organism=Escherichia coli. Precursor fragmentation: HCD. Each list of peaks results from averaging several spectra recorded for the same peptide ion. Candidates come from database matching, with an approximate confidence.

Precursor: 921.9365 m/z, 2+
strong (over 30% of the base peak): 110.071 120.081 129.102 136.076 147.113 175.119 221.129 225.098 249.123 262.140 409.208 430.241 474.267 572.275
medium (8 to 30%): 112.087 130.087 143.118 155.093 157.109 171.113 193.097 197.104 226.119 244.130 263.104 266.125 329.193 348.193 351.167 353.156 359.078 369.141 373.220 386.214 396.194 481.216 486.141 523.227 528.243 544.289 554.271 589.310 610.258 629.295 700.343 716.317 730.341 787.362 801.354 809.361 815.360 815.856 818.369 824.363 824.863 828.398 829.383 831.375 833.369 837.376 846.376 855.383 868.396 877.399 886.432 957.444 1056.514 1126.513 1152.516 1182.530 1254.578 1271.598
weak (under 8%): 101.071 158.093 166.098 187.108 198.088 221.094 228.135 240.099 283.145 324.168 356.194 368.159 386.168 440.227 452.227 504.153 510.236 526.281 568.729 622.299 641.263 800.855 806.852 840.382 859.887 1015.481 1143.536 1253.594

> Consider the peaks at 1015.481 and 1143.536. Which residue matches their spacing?
With a residue mass of 128.059, glutamine (Q) matches the gap of 128.055.

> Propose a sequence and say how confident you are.
TFVSHQQEVGTGYFDK
Estimated confidence: firm, 99%

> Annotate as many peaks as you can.
101.071	imm(Q)
110.071	imm(H)
120.081	imm(F)
129.102	y_1-H2O
130.087	y_1-NH3
136.076	imm(Y)
147.113	y_1
187.108	int. VS
193.097	int. GY-CO
197.104	int. SH-CO
221.094	int. GY
221.129	a_2
225.098	int. SH
244.130	y_2-H2O
249.123	b_2
262.140	y_2
263.104	int. FD
266.125	int. HQ
324.168	int. VSH
348.193	b_3
353.156	int. SHQ
368.159	int. GYF
386.168	int. QQE
409.208	y_3
452.227	int. VSHQ
481.216	int. SHQQ
523.227	int. HQQE
554.271	b_5-H2O
629.295	y_5
700.343	b_6
730.341	y_6
787.362	y_7
828.398	b_7
886.432	y_8
957.444	b_8
1015.481	y_9
1056.514	b_9
1126.513	y_10-NH3
1143.536	y_10
1253.594	b_12-H2O
1254.578	b_12-NH3
1271.598	b_12

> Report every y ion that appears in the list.
y1, y2, y3, y5, y6, y7, y8, y9 and y10.

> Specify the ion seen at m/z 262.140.
The m/z 262.140 peak is y_2, meaning the last 2 residues (DK), charge 1+.

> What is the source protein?
Isocitrate lyase (aceA, P0A9G6), residues 395 to 410.